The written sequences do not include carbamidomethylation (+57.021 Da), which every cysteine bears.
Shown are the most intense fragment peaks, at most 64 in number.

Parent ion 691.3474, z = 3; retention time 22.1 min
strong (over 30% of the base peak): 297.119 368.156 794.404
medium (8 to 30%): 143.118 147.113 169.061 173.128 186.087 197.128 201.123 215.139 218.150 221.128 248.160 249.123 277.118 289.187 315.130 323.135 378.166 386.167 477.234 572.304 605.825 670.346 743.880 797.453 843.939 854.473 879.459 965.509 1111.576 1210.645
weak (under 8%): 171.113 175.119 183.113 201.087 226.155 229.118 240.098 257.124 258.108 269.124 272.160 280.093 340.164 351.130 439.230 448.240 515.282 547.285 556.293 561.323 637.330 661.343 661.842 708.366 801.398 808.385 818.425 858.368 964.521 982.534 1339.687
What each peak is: 147.113 y1 +K | 218.150 y2 +A | 289.187 y3 +A | 515.282 y5 +PQ[+0.9840] | 572.304 y6 +G | 797.453 y8 +PK | 854.473 y9 +G | 982.534 y10 +Q | 1111.576 y11 +E | 556.293 y11 2+ | 1210.645 y12 +V | 605.825 y12 2+ | 1339.687 y13 +E | 670.346 y13 2+ | 743.880 y14 2+ +F | 794.404 y15 2+ +T | 843.939 y16 2+ +V | 879.459 y17 2+ +A | 315.130 b3 +EGQ | 386.167 b4 +A | 201.123 y2-NH3 | 272.160 y3-NH3 | 965.509 y10-NH3 | 547.285 y11-H2O 2+ | 661.343 y13-H2O 2+ | 169.061 b2-H2O | 297.119 b3-H2O | 368.156 b4-H2O | 143.118 int(AV-CO) | 171.113 int(AV) | 186.087 int(GQ) | 201.087 int(Q[+0.9840]A) | 221.128 int(TF-CO) | 226.155 int(PK) | 229.118 int(EV) | 240.098 int(EQ-H2O) | 249.123 int(TF) | 257.124 int(GQA) | 258.108 int(EQ) | 277.118 int(FE) | 378.166 int(TFE) | 477.234 int(VTFE) | 661.842 y13-H2O 2+ iso1
Likeliest peptide: EGQAVTFEVEQGPKGPQ[+0.9840]AAK
Confidence in the match: confident, 98%
Alternatives: none close
Modified residues: deamidation on Q17
Chemical formula: C90H142N24O32
Monoisotopic mass: 2071.0222 Da
Precursor mass error: -0.9 ppm
Intensity explained: 83%
Bonds covered: 15 of 19
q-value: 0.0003
Protein: Cold shock-like protein (VSAL_II0614, B6ERN5)
Location: 46-65
Measured neutral mass: 2071.020 Da

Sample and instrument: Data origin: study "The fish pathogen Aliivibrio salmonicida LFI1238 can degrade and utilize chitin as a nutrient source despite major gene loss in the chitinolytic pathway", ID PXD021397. The sample comes from Aliivibrio salmonicida LFI1238. Sample conditions: strain: LFI1238; medium: minimal medium with 1% beta-chitin as sole carbon source; time: mid-exponential phase. The protease here was trypsin. Data were collected with HCD fragmentation on Q Exactive.